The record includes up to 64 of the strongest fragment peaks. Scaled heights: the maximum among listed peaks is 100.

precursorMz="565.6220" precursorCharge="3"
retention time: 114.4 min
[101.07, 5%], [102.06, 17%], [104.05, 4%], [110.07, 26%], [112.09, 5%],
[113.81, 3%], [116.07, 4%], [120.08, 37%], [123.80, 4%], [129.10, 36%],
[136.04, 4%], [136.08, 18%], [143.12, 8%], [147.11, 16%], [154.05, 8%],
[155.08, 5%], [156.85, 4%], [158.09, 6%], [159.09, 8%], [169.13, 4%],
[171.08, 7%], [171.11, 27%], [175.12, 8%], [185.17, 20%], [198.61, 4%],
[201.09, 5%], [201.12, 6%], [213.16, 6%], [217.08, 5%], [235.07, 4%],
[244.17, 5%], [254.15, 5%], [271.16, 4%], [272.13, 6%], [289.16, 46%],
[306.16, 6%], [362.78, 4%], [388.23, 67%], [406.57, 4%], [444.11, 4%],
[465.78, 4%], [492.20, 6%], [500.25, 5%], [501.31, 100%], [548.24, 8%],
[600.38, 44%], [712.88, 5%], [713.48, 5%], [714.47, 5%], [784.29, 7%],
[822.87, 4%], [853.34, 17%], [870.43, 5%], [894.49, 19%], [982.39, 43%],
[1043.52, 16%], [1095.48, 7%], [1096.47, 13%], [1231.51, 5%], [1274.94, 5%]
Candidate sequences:
- TPHAEDMAELVIVGGR (prob. 0.90)
PTMs: none; Chemical formula: C72H119N21O24S; Calculated monoisotopic mass: 1693.8458 Da; Intensity explained: 59%
What each peak is: 102.06 [immonium E] | 104.05 [immonium M] | 110.07 [immonium H] | 112.09 [immonium R-17] | 158.09 [y1-17] | 171.11 [a2] | 175.12 [y1] | 185.17 [internal LV-28] | 201.09 [internal AE] | 213.16 [internal LV] | 272.13 [y3-17] | 289.16 [y3] | 388.23 [y4] | 501.31 [y5] | 548.24 [b10^2] | 600.38 [y6] | 853.34 [b8] | 982.39 [b9] | 1095.48 [b10]

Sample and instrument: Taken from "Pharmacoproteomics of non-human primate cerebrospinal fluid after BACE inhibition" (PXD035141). Sample: Macaca mulatta. The sample: material: cerebrospinal fluid. Peptides were produced with trypsin as the protease. These are HCD spectra acquired on Q Exactive.